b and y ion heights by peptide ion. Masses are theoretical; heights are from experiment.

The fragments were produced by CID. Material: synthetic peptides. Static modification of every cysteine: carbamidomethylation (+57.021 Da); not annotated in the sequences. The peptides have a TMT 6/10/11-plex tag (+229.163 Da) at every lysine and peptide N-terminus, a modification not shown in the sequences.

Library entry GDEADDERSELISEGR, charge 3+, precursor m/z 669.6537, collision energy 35
232.140: 6% (y2),
402.219: 5% (b2),
448.215: 3% (y4),
523.783: 11% (y9(2+)),
531.261: 3% (b3),
559.252: 3% (b8(2+)),
561.299: 2% (y5),
588.304: 100% (y10(2+)),
602.298: 3% (b4),
645.818: 20% (y11(2+)),
674.383: 2% (y6),
717.325: 14% (b5),
723.831: 3% (b11(2+)),
738.850: 5% (y13(2+)),
780.373: 4% (b12(2+)),
803.426: 7% (y7),
823.889: 2% (b13(2+)),
832.352: 52% (b6),
888.410: 21% (b14(2+)),
890.458: 4% (y8),
916.921: 4% (b15(2+)),
961.395: 2% (b7)

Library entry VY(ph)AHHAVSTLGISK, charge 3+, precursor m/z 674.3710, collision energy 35
232.158: 1% (y2(2+)),
288.700: 4% (y3(2+)),
317.210: 3% (y4(2+)),
329.239: 6% (b1),
373.752: 3% (y5(2+)),
376.276: 48% (y1),
390.686: 2% (b4(2+)),
424.276: 2% (y6(2+)),
459.215: 26% (b5(2+)),
463.308: 44% (y2),
467.792: 3% (y7(2+)),
494.734: 46% (b6(2+)),
517.326: 12% (y8(2+)),
544.268: 83% (b7(2+)),
552.845: 8% (y9(2+)),
572.268: 12% (b2),
576.392: 30% (y3),
587.784: 24% (b8(2+)),
621.374: 26% (y10(2+)),
633.413: 100% (y4),
638.308: 35% (b9(2+)),
643.305: 64% (b3),
689.904: 5% (y11(2+)),
694.850: 11% (b10(2+)),
723.361: 51% (b11(2+)),
725.422: 4% (y12(2+)),
746.497: 23% (y5),
779.903: 27% (b12(2+)),
780.364: 41% (b4),
823.419: 14% (b13(2+)),
846.937: 6% (y13(2+)),
847.545: 14% (y6),
917.423: 7% (b5),
934.577: 31% (y7),
988.460: 4% (b6),
1033.646: 11% (y8),
1087.529: 2% (b7),
1104.683: 6% (y9),
1174.561: 4% (b8)

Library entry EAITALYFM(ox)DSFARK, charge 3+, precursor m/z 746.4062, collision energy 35
376.276: 33% (y1),
419.261: 100% (y5(2+)),
715.419: 33% (b5),
828.503: 17% (b6)

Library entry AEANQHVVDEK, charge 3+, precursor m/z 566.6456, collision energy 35
301.207: 2% (b1),
376.276: 17% (y1),
409.745: 2% (y5(2+)),
430.250: 2% (b2),
440.727: 100% (b6(2+)),
478.274: 8% (y6(2+)),
490.262: 94% (b7(2+)),
501.287: 6% (b3),
505.318: 24% (y2),
539.796: 30% (b8(2+)),
542.303: 3% (y7(2+)),
597.309: 23% (b9(2+)),
615.330: 5% (b4),
620.345: 39% (y3),
634.843: 3% (y9(2+)),
661.831: 15% (b10(2+)),
719.414: 95% (y4),
743.389: 33% (b5),
818.482: 25% (y5),
880.447: 5% (b6),
955.541: 2% (y6)

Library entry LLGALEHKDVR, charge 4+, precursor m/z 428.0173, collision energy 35
175.119: 1% (y1),
274.187: 37% (y2),
295.182: 11% (y5(3+)),
338.196: 3% (y6(3+)),
343.254: 3% (b1),
373.740: 4% (y4(2+)),
375.891: 10% (y7(3+)),
389.214: 3% (y3),
399.570: 2% (y8(3+)),
440.952: 5% (b8(3+)),
442.269: 22% (y5(2+)),
456.338: 2% (b2),
479.294: 100% (b9(3+)),
482.295: 5% (b7(2+)),
506.790: 18% (y6(2+)),
512.317: 2% (b10(3+)),
513.360: 8% (b3),
563.333: 10% (y7(2+)),
584.397: 19% (b4),
598.851: 2% (y8(2+)),
627.362: 3% (y9(2+)),
697.481: 6% (b5),
826.524: 3% (b6)

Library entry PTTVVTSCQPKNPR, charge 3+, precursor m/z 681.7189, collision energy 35
272.172: 10% (y2),
386.215: 10% (y3),
420.766: 19% (y5(2+)),
428.271: 8% (b2),
484.796: 4% (y6(2+)),
529.318: 21% (b3),
564.811: 15% (y7(2+)),
608.327: 21% (y8(2+)),
628.387: 100% (b4),
658.851: 29% (y9(2+)),
708.385: 23% (y10(2+)),
727.455: 27% (b5),
743.473: 6% (y4),
757.919: 10% (y11(2+)),
808.443: 19% (y12(2+)),
828.503: 12% (b6),
829.471: 25% (b11(2+)),
840.525: 29% (y5),
858.967: 17% (y13(2+)),
886.492: 52% (b12(2+)),
915.535: 6% (b7),
935.019: 29% (b13(2+)),
968.584: 6% (y6),
1075.566: 4% (b8),
1128.615: 4% (y7),
1203.624: 4% (b9),
1215.647: 2% (y8),
1316.694: 12% (y9),
1415.763: 4% (y10)